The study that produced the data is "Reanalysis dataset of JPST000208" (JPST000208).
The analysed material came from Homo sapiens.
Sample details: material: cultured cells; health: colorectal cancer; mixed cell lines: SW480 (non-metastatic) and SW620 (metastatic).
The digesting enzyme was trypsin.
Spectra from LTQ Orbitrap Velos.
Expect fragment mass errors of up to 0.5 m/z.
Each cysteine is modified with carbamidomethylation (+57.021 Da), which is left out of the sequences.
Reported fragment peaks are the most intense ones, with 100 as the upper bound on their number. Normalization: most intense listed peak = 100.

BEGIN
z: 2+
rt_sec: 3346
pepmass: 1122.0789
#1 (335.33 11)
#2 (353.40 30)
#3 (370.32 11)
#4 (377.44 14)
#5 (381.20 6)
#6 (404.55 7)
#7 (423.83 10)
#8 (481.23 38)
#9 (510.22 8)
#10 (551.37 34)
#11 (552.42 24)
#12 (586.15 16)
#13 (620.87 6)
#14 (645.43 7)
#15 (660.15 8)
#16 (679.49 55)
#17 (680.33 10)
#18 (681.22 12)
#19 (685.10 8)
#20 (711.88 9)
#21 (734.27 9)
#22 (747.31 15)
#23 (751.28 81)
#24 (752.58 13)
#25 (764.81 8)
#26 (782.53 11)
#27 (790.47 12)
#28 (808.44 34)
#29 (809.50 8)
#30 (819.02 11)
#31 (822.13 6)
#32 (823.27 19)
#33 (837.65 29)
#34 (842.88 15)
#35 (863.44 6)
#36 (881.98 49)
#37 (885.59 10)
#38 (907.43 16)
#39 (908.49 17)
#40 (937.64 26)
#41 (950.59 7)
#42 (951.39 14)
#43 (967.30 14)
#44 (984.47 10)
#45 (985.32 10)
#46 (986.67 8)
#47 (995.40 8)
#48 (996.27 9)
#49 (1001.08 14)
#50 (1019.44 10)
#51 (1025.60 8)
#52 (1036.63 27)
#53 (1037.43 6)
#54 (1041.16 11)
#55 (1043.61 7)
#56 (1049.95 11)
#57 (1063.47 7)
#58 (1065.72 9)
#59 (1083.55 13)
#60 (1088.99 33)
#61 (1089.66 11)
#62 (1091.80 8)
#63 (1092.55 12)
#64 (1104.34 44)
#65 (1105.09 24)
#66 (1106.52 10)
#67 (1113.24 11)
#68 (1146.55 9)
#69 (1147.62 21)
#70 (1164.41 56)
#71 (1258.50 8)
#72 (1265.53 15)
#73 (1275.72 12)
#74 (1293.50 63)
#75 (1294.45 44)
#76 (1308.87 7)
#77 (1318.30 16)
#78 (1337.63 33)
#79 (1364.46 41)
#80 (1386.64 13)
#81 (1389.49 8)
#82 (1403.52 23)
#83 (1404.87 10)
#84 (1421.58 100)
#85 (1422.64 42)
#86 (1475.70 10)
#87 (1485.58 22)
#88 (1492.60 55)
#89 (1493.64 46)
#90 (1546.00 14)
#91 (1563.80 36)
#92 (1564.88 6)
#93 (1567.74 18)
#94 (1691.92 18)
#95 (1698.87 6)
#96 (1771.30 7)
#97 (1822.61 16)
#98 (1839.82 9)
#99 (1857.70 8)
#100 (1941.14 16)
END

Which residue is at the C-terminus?
Arginine (R).

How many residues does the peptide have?
The peptide has 20 residues.

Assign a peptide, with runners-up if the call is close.
1. [Gln->pyro-Glu]-QLQQAQAAGAEQEVEKFTKR, very strong

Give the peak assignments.
335.33 [b3-H2O]; 353.40 [b3]; 481.23 [b4]; 551.37 [y4]; 679.49 [y5]; 734.27 [b7-NH3]; 751.28 [b7]; 782.53 [y14^2+]; 790.47 [y6-H2O]; 808.44 [y6]; 809.50 [y6 iso1]; 881.98 [y16^2+]; 907.43 [y7]; 950.59 [b10]; 1019.44 [y8-NH3]; 1036.63 [y8]; 1113.24 [parent-H2O^2+]; 1146.55 [y9-H2O]; 1147.62 [y9-NH3]; 1164.41 [y9]; 1275.72 [y10-H2O]; 1293.50 [y10]; 1294.45 [y10 iso1]; 1364.46 [y11]; 1421.58 [y12]; 1422.64 [y12 iso1]; 1475.70 [y13-NH3]; 1492.60 [y13]; 1493.64 [y13 iso1]; 1563.80 [y14]; 1691.92 [y15]; 1839.82 [b17]

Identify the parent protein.
Flap endonuclease 1 (FEN1, P39748), residues 110 to 129.

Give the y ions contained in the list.
y4, y5, y6, y7, y8, y9, y10, y11, y12, y13, y14, y15 and y16.

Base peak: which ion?
The annotation at m/z 1421.58 is y12, which stands for the last 12 residues (GAEQEVEKFTKR), charge 1+.